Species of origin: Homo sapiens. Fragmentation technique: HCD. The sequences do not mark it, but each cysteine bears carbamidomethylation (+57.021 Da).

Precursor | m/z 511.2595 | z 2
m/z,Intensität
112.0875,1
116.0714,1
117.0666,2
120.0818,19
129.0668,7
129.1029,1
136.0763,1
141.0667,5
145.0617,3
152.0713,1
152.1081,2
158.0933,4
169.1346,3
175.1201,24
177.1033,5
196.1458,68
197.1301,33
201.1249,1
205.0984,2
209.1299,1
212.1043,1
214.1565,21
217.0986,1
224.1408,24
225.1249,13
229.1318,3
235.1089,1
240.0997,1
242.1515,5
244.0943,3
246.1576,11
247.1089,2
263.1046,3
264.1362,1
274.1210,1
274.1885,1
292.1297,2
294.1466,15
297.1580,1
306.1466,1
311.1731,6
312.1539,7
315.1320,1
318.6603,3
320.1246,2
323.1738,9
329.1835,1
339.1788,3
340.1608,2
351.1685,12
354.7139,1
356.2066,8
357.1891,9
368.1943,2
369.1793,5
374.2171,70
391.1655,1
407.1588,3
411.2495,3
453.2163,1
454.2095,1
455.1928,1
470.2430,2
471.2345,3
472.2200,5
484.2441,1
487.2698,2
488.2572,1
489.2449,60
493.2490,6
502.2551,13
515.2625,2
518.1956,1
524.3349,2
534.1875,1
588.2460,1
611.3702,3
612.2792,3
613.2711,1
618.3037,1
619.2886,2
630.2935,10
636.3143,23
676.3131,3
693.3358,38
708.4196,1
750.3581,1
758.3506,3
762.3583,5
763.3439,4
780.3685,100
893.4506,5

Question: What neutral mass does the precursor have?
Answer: 1020.504 Da, found by subtracting 1.00728 from the m/z and multiplying the difference by 2.

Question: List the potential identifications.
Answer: QLSGFDQAR
Assignment confidence: 0.99
Alternative assignments: nothing close

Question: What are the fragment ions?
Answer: 175.1201 is y1 | 246.1576 is y2 | 374.2171 is y3 | 489.2449 is y4 | 636.3143 is y5 | 318.6603 is y5^2 | 693.3358 is y6 | 780.3685 is y7 | 893.4506 is y8 | 242.1515 is b2 | 329.1835 is b3 | 158.0933 is y1-NH3 | 229.1318 is y2-NH3 | 356.2066 is y3-H2O | 357.1891 is y3-NH3 | 471.2345 is y4-H2O | 472.2200 is y4-NH3 | 618.3037 is y5-H2O | 619.2886 is y5-NH3 | 676.3131 is y6-NH3 | 762.3583 is y7-H2O | 763.3439 is y7-NH3 | 224.1408 is b2-H2O | 225.1249 is b2-NH3 | 311.1731 is b3-H2O | 312.1539 is b3-NH3 | 368.1943 is b4-H2O | 369.1793 is b4-NH3 | 515.2625 is b5-H2O | 630.2935 is b6-H2O | 758.3506 is b7-H2O | 214.1565 is a2 | 502.2551 is parent-H2O^2 | 117.0666 is SG-CO internal | 145.0617 is SG internal | 177.1033 is GF-CO internal | 201.1249 is LS internal | 205.0984 is GF internal | 235.1089 is FD-CO internal | 244.0943 is DQ internal | 263.1046 is FD internal | 274.1210 is SGF-H2O internal | 292.1297 is SGF internal | 315.1320 is DQA internal | 320.1246 is GFD internal | 391.1655 is FDQ internal | 407.1588 is SGFD internal | 112.0875 is Imm-R-NH3 | 120.0818 is Imm-F

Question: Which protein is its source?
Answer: HBS1-like protein (HBS1L, Q9Y450), residues 72 to 80.